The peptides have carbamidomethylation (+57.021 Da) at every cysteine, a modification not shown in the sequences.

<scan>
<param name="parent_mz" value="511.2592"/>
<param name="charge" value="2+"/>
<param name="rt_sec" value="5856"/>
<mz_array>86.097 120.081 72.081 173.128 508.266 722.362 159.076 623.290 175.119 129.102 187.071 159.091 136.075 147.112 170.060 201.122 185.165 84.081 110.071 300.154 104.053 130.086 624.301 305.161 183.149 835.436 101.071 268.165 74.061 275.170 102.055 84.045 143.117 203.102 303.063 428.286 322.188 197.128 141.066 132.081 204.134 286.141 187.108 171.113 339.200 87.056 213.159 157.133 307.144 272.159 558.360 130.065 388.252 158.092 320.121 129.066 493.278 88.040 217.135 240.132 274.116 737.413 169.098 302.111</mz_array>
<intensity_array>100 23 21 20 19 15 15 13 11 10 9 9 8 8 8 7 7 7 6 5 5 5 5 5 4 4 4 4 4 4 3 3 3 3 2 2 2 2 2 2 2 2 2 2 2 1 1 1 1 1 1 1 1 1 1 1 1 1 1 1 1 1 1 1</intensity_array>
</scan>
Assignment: DAIVDWFR (high)
Modifications: none
Matched intensity: 63%
Backbone bonds with an ion: 6 of 7
Neutral mass: 1020.504 Da
Order taken from the database: D1-A2
Fragment matches: immonium L/I at 86.097, immonium F at 120.081, immonium V at 72.081, y3 at 508.266, y5 at 722.362, a2 at 159.076, y4 at 623.290, y1 at 175.119, b2 at 187.071, immonium W at 159.091, IV-CO internal at 185.165, b3 at 300.154, y2-NH3 at 305.161, y6 at 835.436, y2 at 322.188, IV internal at 213.159, a3 at 272.159, y1-NH3 at 158.092, a1 at 88.040, DW-CO internal at 274.116, DW internal at 302.111

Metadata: Experimental condition: organism: human gut metagenome; material: feces. The protease here was trypsin. The instrument in this experiment was Q Exactive HF.